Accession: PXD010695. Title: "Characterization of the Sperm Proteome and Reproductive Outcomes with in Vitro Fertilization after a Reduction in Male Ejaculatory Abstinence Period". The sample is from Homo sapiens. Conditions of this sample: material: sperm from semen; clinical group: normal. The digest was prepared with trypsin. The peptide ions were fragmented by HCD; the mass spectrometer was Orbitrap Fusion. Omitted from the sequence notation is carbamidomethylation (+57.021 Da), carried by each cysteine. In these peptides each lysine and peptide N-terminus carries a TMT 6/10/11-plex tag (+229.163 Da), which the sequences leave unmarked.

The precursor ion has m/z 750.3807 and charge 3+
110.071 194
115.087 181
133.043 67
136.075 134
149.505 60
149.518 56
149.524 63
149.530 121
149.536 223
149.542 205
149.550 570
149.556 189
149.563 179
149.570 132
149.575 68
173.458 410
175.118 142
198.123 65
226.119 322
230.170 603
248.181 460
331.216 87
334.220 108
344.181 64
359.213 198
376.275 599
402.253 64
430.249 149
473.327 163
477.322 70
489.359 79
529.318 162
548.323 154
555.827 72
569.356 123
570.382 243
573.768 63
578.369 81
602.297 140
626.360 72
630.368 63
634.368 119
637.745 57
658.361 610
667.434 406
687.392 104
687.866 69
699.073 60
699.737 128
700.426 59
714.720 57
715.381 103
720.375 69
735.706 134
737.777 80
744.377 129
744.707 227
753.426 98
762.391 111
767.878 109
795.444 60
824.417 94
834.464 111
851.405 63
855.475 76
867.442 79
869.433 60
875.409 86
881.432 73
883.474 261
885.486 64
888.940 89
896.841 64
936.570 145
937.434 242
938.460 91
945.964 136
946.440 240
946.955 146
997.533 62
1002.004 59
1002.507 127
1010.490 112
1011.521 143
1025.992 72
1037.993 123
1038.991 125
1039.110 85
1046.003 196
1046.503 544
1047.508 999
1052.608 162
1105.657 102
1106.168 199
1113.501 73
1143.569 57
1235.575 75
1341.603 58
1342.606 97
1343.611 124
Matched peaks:
m/z 230.17: whole tag
m/z 376.28: y1
m/z 937.43: b14(2+)
m/z 744.71: precursor-NH3(3+)
m/z 359.21: b1
m/z 548.32: y3
m/z 602.30: b3
m/z 945.96: y14(2+)
m/z 136.08: immonium Y
m/z 744.38: precursor-H2O(3+)
m/z 834.46: y5-NH3
m/z 767.88: y11(2+)
m/z 687.39: y4-NH3
m/z 715.38: b4
m/z 824.42: y12(2+)
m/z 888.94: y13(2+)
m/z 331.22: a1
m/z 875.41: b5
m/z 1235.58: b9
m/z 687.87: y10(2+)
m/z 133.04: immonium C(cam)
m/z 851.41: b12(2+)
m/z 997.53: y6-NH3
Putative peptide: ENELCSTTAYFRGDK
Match probability: 99%
Chemical formula: C91[13C]8H155N23[15N]2O32S | Calculated mass: 2248.1200 Da | Error: +0.1 ppm | Share of listed intensity explained: 23% | Bond coverage: 8 of 14 | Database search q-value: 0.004 | Protein: Prostate and testis expressed protein 4 (PATE4, P0C8F1) | Protein's organism: Homo sapiens